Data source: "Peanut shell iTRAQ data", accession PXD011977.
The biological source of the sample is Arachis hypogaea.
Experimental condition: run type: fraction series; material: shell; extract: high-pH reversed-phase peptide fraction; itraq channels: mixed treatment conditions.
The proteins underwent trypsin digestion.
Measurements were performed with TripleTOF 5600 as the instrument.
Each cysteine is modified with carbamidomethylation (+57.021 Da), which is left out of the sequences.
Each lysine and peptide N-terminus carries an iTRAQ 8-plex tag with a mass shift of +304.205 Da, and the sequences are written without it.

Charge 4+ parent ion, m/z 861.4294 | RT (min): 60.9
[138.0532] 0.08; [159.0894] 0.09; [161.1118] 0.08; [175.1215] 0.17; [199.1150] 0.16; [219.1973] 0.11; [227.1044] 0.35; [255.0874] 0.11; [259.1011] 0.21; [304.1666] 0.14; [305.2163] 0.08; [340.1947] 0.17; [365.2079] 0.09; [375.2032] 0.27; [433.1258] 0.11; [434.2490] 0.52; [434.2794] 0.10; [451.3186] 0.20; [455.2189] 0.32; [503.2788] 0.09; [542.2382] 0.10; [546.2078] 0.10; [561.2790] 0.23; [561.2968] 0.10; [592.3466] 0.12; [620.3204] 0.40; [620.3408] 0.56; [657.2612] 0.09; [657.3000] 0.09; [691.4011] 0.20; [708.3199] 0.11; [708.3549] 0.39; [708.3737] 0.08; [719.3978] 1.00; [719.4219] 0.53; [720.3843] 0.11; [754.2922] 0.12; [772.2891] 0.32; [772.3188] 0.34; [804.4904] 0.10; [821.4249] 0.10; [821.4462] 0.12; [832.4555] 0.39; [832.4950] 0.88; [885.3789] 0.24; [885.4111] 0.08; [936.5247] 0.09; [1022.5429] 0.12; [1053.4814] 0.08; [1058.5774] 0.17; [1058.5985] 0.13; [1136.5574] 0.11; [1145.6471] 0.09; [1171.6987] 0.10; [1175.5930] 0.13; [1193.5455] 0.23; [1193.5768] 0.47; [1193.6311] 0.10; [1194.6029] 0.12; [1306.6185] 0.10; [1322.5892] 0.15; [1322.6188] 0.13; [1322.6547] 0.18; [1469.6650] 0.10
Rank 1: EWVLPEIDSDDIVSAFEGNSNLFWAER (confidence 99%)
Modifications: only the fixed ones | Monoisotopic mass: 3441.6672 Da | Mass error: +6.2 ppm | Cleavages seen: 15 of 26 | Organism: Arachis hypogaea | Measured neutral mass: 3441.688 Da | Order not fixed by the main ion series: P5-E6, I7-A15, N19-N21
Peak assignments: {"imm(W)": 159.0894, "y1+": 175.1215, "internal PE": 227.1044, "y2+": 304.1666, "whole tag": 305.2163, "y3+": 375.2032, "internal DSDD": 433.1258, "b1+": 434.2490, "internal PEID": 455.2189, "y4+": 561.2790, "a2+": 592.3466, "b2+": 620.3408, "a3+": 691.4011, "y5+": 708.3549, "b3+": 719.3978, "y6+": 821.4249, "b4+": 832.4950, "b6+": 1058.5774, "y9+": 1136.5574, "y10+": 1193.5768, "y11+": 1322.6188, "y12+": 1469.6650}